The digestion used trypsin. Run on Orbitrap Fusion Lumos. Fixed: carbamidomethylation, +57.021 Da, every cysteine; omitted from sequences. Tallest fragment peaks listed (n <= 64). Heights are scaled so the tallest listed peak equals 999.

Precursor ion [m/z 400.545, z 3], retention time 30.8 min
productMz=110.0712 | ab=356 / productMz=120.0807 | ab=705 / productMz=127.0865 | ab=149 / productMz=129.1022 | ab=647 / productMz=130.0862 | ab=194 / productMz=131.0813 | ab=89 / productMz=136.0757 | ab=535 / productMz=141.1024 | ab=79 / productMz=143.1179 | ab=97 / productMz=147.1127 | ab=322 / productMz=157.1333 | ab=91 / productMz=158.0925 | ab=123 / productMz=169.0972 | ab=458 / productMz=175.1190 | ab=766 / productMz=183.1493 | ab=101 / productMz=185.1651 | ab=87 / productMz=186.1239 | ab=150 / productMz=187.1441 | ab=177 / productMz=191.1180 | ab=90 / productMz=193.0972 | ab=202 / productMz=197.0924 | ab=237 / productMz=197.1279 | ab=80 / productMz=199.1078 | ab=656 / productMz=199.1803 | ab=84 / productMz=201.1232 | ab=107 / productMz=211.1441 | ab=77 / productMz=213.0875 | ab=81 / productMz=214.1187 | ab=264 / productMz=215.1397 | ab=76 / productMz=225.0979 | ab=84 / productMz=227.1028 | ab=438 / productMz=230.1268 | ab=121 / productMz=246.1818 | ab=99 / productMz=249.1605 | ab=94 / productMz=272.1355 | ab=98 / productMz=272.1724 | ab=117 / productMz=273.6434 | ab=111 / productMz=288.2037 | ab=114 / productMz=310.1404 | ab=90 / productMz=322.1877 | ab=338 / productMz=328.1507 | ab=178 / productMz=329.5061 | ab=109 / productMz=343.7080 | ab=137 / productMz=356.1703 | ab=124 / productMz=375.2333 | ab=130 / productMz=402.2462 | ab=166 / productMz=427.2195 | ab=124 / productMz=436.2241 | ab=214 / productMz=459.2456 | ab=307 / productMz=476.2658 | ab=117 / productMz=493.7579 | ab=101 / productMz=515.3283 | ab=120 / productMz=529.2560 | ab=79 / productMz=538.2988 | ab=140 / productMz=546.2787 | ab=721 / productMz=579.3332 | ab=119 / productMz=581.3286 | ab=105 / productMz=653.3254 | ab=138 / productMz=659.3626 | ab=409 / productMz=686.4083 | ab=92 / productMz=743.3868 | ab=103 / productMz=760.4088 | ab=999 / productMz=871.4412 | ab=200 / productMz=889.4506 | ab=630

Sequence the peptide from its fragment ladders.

With a charge of 3+, the precursor at m/z 400.545 amounts to 1198.613 Da as a neutral molecule.

y ladder (C-terminus first), start = water + proton (19.018):
y1 175.1190: +156.1012 = R
y2 322.1877: +147.0687 = F
y3 459.2456: +137.0579 = H
y4 546.2787: +87.0331 = S
y5 659.3626: +113.0839 = L/I
y6 760.4088: +101.0462 = T
y7 889.4506: +129.0418 = E
Interval from the last y ion to the full peptide (MH+): 310.17 = residues not identified by this step

Together the steps give [gap 310.17]ETLSHFR, with each open stretch written as its mass. L stands for leucine or isoleucine, which have the same mass.

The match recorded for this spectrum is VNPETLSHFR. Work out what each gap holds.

310.17: VNP, 310.164 by calculation
The whole peptide comes to 1198.609 Da, against 1198.613 measured.

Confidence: 0.99
Fragment assignments: 175.1190 [y1], 322.1877 [y2], 459.2456 [y3], 230.1268 [y3++], 546.2787 [y4], 273.6434 [y4++], 659.3626 [y5], 760.4088 [y6], 889.4506 [y7], 493.7579 [y8++], 329.5061 [y8+++], 214.1187 [b2], 158.0925 [y1-NH3], 529.2560 [y4-NH3], 743.3868 [y6-NH3], 871.4412 [y7-H2O], 436.2241 [y7-H2O++], 197.0924 [b2-NH3], 186.1239 [a2], 187.1441 [int. TL-CO], 197.1279 [int. TL-H2O], 199.1078 [int. PE-CO], 201.1232 [int. LS], 215.1397 [int. TL], 225.0979 [int. SH], 227.1028 [int. PE], 310.1404 [int. PET-H2O], 328.1507 [int. PET], 110.0712 [imm. H], 120.0807 [imm. F]